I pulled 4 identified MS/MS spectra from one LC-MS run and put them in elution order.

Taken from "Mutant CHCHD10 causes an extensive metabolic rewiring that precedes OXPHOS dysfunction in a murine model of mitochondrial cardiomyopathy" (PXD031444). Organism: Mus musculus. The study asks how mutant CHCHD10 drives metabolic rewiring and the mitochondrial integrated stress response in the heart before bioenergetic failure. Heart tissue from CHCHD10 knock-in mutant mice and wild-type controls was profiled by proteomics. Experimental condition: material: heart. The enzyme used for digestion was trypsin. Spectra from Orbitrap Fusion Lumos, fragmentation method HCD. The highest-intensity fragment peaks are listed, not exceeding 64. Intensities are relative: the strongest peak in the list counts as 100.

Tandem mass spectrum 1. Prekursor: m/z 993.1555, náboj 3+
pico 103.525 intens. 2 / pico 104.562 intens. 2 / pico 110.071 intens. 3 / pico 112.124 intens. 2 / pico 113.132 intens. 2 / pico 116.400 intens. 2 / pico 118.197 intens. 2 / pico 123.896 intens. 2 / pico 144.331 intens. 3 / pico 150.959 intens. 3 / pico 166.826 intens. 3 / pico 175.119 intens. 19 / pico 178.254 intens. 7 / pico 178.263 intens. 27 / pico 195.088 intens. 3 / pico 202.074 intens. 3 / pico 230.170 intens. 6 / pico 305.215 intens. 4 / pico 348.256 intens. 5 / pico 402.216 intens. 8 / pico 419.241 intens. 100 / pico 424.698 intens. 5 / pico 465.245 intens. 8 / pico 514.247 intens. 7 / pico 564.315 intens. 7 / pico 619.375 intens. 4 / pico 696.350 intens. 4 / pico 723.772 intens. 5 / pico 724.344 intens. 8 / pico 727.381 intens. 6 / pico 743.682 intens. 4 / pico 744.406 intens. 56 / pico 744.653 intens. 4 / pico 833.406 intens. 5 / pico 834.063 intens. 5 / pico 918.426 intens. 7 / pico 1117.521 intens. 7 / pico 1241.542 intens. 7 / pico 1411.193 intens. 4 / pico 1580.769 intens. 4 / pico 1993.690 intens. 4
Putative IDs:
1. (tmtpro)-C(cam)VC(cam)HGHADVC(cam)DAK(tmtpro)DPLDPFR [90%]
Molecular formula: C114[13C]14H199N33[15N]4O38S3; Error: +5.3 ppm; Measured neutral mass: 2976.445 Da
Peak labels:
pico 103.525 intens. 2 (?) / pico 104.562 intens. 2 (?) / pico 110.071 intens. 3 (imm. H) / pico 112.124 intens. 2 (?) / pico 113.132 intens. 2 (?) / pico 116.400 intens. 2 (?) / pico 118.197 intens. 2 (?) / pico 123.896 intens. 2 (?) / pico 144.331 intens. 3 (?) / pico 150.959 intens. 3 (?) / pico 166.826 intens. 3 (?) / pico 175.119 intens. 19 (y1+) / pico 178.254 intens. 7 (?) / pico 178.263 intens. 27 (?) / pico 195.088 intens. 3 (int. HG) / pico 202.074 intens. 3 (?) / pico 230.170 intens. 6 (?) / pico 305.215 intens. 4 (intact tag) / pico 348.256 intens. 5 (?) / pico 402.216 intens. 8 (y3-NH3+) / pico 419.241 intens. 100 (y3+) / pico 424.698 intens. 5 (?) / pico 465.245 intens. 8 (b1+) / pico 514.247 intens. 7 (?) / pico 564.315 intens. 7 (b2+) / pico 619.375 intens. 4 (int. DAK(tmtpro)) / pico 696.350 intens. 4 (a3+) / pico 723.772 intens. 5 (?) / pico 724.344 intens. 8 (b3+) / pico 727.381 intens. 6 (y6-NH3+) / pico 743.682 intens. 4 (?) / pico 744.406 intens. 56 (y6+) / pico 744.653 intens. 4 (?) / pico 833.406 intens. 5 (?) / pico 834.063 intens. 5 (?) / pico 918.426 intens. 7 (b5+) / pico 1117.521 intens. 7 (b14++) / pico 1241.542 intens. 7 (b8+) / pico 1411.193 intens. 4 (?) / pico 1580.769 intens. 4 (?) / pico 1993.690 intens. 4 (?)

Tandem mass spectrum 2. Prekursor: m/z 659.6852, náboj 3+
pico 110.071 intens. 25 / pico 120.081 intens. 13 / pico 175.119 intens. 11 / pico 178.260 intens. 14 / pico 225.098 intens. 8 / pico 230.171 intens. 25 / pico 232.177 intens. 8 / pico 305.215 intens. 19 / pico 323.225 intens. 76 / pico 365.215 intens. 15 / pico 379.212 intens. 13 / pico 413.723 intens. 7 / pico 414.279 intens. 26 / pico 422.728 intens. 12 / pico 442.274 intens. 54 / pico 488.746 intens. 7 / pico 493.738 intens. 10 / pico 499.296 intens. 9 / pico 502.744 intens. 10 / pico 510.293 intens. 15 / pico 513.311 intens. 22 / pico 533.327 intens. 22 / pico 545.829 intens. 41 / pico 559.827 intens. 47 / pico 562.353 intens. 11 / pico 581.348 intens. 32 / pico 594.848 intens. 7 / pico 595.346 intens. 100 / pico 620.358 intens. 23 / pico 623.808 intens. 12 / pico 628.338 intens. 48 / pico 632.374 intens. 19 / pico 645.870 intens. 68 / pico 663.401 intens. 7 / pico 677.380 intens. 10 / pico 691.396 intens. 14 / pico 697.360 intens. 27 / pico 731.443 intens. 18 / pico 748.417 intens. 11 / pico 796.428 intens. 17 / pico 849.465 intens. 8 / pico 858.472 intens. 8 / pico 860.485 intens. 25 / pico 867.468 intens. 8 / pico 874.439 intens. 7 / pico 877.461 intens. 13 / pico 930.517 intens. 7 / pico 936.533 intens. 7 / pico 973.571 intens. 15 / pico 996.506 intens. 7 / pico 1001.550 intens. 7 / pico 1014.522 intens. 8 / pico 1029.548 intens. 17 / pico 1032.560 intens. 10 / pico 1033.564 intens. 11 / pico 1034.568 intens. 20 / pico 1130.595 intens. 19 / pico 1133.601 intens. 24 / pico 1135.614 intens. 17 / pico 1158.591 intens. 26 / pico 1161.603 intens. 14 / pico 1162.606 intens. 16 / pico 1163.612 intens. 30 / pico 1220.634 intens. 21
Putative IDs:
1. (tmtpro)-LDSHSC(cam)LEVTAATLR [99%]
Molecular formula: C77[13C]7H142N22[15N]2O28S; Error: +0.8 ppm; Measured neutral mass: 1976.034 Da
Peak labels:
pico 110.071 intens. 25 (imm. H) / pico 120.081 intens. 13 (?) / pico 175.119 intens. 11 (y1+) / pico 178.260 intens. 14 (?) / pico 225.098 intens. 8 (?) / pico 230.171 intens. 25 (?) / pico 232.177 intens. 8 (?) / pico 305.215 intens. 19 (intact tag) / pico 323.225 intens. 76 (?) / pico 365.215 intens. 15 (?) / pico 379.212 intens. 13 (b4++) / pico 413.723 intens. 7 (b5-H2O++) / pico 414.279 intens. 26 (?) / pico 422.728 intens. 12 (b5++) / pico 442.274 intens. 54 (y4-H2O+) / pico 488.746 intens. 7 (?) / pico 493.738 intens. 10 (b6-H2O++) / pico 499.296 intens. 9 (?) / pico 502.744 intens. 10 (b6++) / pico 510.293 intens. 15 (?) / pico 513.311 intens. 22 (y5-H2O+) / pico 533.327 intens. 22 (b2+) / pico 545.829 intens. 41 (?) / pico 559.827 intens. 47 (?) / pico 562.353 intens. 11 (?) / pico 581.348 intens. 32 (?) / pico 594.848 intens. 7 (?) / pico 595.346 intens. 100 (?) / pico 620.358 intens. 23 (b3+) / pico 623.808 intens. 12 (b8++) / pico 628.338 intens. 48 (?) / pico 632.374 intens. 19 (y6+) / pico 645.870 intens. 68 (?) / pico 663.401 intens. 7 (?) / pico 677.380 intens. 10 (?) / pico 691.396 intens. 14 (?) / pico 697.360 intens. 27 (?) / pico 731.443 intens. 18 (y7+) / pico 748.417 intens. 11 (?) / pico 796.428 intens. 17 (?) / pico 849.465 intens. 8 (?) / pico 858.472 intens. 8 (?) / pico 860.485 intens. 25 (y8+) / pico 867.468 intens. 8 (?) / pico 874.439 intens. 7 (?) / pico 877.461 intens. 13 (?) / pico 930.517 intens. 7 (?) / pico 936.533 intens. 7 (?) / pico 973.571 intens. 15 (y9+) / pico 996.506 intens. 7 (?) / pico 1001.550 intens. 7 (?) / pico 1014.522 intens. 8 (?) / pico 1029.548 intens. 17 (?) / pico 1032.560 intens. 10 (?) / pico 1033.564 intens. 11 (?) / pico 1034.568 intens. 20 (?) / pico 1130.595 intens. 19 (?) / pico 1133.601 intens. 24 (y10+) / pico 1135.614 intens. 17 (?) / pico 1158.591 intens. 26 (?) / pico 1161.603 intens. 14 (?) / pico 1162.606 intens. 16 (?) / pico 1163.612 intens. 30 (?) / pico 1220.634 intens. 21 (y11+)

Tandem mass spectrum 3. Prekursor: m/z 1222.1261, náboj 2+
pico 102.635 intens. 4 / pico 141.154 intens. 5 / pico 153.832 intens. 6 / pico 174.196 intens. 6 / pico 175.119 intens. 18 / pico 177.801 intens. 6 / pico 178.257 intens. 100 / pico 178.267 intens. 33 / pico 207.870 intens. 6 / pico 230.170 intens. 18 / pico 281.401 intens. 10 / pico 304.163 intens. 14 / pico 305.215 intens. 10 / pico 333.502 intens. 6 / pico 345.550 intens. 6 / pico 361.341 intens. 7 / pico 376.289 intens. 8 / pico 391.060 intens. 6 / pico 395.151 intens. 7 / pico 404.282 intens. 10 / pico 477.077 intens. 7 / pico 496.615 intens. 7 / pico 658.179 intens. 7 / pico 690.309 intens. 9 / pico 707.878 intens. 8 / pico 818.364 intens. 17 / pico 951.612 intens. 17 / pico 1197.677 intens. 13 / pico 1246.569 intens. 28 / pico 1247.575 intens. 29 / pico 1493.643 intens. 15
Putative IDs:
1. (tmtpro)-VK(tmtpro)DMDLWEQQEEER [99%]
Molecular formula: C93[13C]14H169N23[15N]4O35S; Error: +1.2 ppm; Measured neutral mass: 2442.238 Da
Peak labels:
pico 102.635 intens. 4 (?) / pico 141.154 intens. 5 (?) / pico 153.832 intens. 6 (?) / pico 174.196 intens. 6 (?) / pico 175.119 intens. 18 (y1+) / pico 177.801 intens. 6 (?) / pico 178.257 intens. 100 (?) / pico 178.267 intens. 33 (?) / pico 207.870 intens. 6 (?) / pico 230.170 intens. 18 (?) / pico 281.401 intens. 10 (?) / pico 304.163 intens. 14 (y2+) / pico 305.215 intens. 10 (intact tag) / pico 333.502 intens. 6 (?) / pico 345.550 intens. 6 (?) / pico 361.341 intens. 7 (?) / pico 376.289 intens. 8 (a1+) / pico 391.060 intens. 6 (?) / pico 395.151 intens. 7 (?) / pico 404.282 intens. 10 (b1+) / pico 477.077 intens. 7 (?) / pico 496.615 intens. 7 (?) / pico 658.179 intens. 7 (?) / pico 690.309 intens. 9 (y5+) / pico 707.878 intens. 8 (?) / pico 818.364 intens. 17 (y6+) / pico 951.612 intens. 17 (b3+) / pico 1197.677 intens. 13 (b5+) / pico 1246.569 intens. 28 (y9+) / pico 1247.575 intens. 29 (y9+ isotope) / pico 1493.643 intens. 15 (?)

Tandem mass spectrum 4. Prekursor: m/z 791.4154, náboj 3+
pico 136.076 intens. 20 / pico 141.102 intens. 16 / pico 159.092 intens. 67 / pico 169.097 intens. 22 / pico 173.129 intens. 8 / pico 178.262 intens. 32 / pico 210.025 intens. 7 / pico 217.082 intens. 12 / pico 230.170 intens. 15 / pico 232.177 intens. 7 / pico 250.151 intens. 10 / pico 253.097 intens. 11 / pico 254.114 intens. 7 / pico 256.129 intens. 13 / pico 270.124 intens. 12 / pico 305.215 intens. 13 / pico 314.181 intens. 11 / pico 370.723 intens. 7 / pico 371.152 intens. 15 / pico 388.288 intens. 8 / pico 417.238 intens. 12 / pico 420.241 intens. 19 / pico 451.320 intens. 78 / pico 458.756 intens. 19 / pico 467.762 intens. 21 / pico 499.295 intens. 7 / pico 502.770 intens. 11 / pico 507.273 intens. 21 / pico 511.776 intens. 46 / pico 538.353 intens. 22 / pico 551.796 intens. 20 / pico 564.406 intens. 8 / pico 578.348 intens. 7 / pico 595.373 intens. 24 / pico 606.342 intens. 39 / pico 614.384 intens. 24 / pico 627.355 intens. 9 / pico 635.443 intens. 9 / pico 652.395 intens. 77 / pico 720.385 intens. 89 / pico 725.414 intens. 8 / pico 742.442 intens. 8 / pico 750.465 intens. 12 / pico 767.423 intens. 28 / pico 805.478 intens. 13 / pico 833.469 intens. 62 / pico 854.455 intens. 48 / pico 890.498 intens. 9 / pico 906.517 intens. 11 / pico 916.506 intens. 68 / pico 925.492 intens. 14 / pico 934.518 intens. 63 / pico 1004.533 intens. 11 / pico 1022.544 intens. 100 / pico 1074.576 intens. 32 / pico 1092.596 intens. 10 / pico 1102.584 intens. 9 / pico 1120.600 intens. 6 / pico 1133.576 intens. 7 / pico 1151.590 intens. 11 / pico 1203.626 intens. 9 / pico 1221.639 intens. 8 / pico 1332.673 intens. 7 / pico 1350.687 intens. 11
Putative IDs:
1. (tmtpro)-DSVNLTWTEPASDGGSK(tmtpro) [99%]
Molecular formula: C90[13C]14H164N22[15N]4O36; Error: +3.8 ppm; Measured neutral mass: 2371.224 Da
Peak labels:
pico 136.076 intens. 20 (?) / pico 141.102 intens. 16 (int. PA-CO) / pico 159.092 intens. 67 (imm. W) / pico 169.097 intens. 22 (int. PA) / pico 173.129 intens. 8 (?) / pico 178.262 intens. 32 (?) / pico 210.025 intens. 7 (?) / pico 217.082 intens. 12 (?) / pico 230.170 intens. 15 (?) / pico 232.177 intens. 7 (?) / pico 250.151 intens. 10 (?) / pico 253.097 intens. 11 (?) / pico 254.114 intens. 7 (?) / pico 256.129 intens. 13 (int. PAS) / pico 270.124 intens. 12 (?) / pico 305.215 intens. 13 (intact tag) / pico 314.181 intens. 11 (?) / pico 370.723 intens. 7 (?) / pico 371.152 intens. 15 (?) / pico 388.288 intens. 8 (?) / pico 417.238 intens. 12 (?) / pico 420.241 intens. 19 (b1+) / pico 451.320 intens. 78 (y1+) / pico 458.756 intens. 19 (?) / pico 467.762 intens. 21 (?) / pico 499.295 intens. 7 (?) / pico 502.770 intens. 11 (y8-H2O++) / pico 507.273 intens. 21 (b2+) / pico 511.776 intens. 46 (y8++) / pico 538.353 intens. 22 (y2+) / pico 551.796 intens. 20 (?) / pico 564.406 intens. 8 (?) / pico 578.348 intens. 7 (a3+) / pico 595.373 intens. 24 (y3+) / pico 606.342 intens. 39 (b3+) / pico 614.384 intens. 24 (?) / pico 627.355 intens. 9 (?) / pico 635.443 intens. 9 (?) / pico 652.395 intens. 77 (y4+) / pico 720.385 intens. 89 (b4+) / pico 725.414 intens. 8 (?) / pico 742.442 intens. 8 (?) / pico 750.465 intens. 12 (?) / pico 767.423 intens. 28 (y5+) / pico 805.478 intens. 13 (a5+) / pico 833.469 intens. 62 (b5+) / pico 854.455 intens. 48 (y6+) / pico 890.498 intens. 9 (?) / pico 906.517 intens. 11 (a6+) / pico 916.506 intens. 68 (b6-H2O+) / pico 925.492 intens. 14 (y7+) / pico 934.518 intens. 63 (b6+) / pico 1004.533 intens. 11 (y8-H2O+) / pico 1022.544 intens. 100 (y8+) / pico 1074.576 intens. 32 (?) / pico 1092.596 intens. 10 (a7+) / pico 1102.584 intens. 9 (b7-H2O+) / pico 1120.600 intens. 6 (b7+) / pico 1133.576 intens. 7 (y9-H2O+) / pico 1151.590 intens. 11 (y9+) / pico 1203.626 intens. 9 (b8-H2O+) / pico 1221.639 intens. 8 (b8+) / pico 1332.673 intens. 7 (b9-H2O+) / pico 1350.687 intens. 11 (b9+)